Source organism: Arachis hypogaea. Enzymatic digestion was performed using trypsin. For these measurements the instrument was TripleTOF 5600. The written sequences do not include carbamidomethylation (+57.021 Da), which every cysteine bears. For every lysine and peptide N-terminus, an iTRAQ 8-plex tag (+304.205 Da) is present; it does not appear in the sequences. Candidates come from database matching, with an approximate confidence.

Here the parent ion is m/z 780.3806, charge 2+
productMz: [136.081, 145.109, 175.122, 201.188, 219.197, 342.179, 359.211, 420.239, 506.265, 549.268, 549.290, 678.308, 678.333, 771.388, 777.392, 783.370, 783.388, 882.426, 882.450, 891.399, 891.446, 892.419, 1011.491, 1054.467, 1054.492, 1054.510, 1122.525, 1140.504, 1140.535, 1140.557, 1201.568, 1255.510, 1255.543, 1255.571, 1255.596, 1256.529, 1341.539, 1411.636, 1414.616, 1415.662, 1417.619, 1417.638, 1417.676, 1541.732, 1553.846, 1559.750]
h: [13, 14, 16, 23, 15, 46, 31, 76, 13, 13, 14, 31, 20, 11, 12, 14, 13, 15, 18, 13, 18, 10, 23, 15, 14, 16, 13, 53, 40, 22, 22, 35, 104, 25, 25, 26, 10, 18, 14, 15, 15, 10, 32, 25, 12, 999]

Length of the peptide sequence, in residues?
Residues: 10.

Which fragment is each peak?
  175.122 y1
  506.265 y4
  783.370 y6
  882.450 y7
  1011.491 y8
  1140.535 y9
  420.239 b1
  549.290 b2
  678.333 b3
  777.392 b4
  891.446 b5
  1054.492 b6
  1201.568 b7
  342.179 y3-NH3
  1122.525 y9-H2O
  771.388 precursor-H2O^2

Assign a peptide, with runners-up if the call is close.
DEEVNYFPSR
Confidence: 99%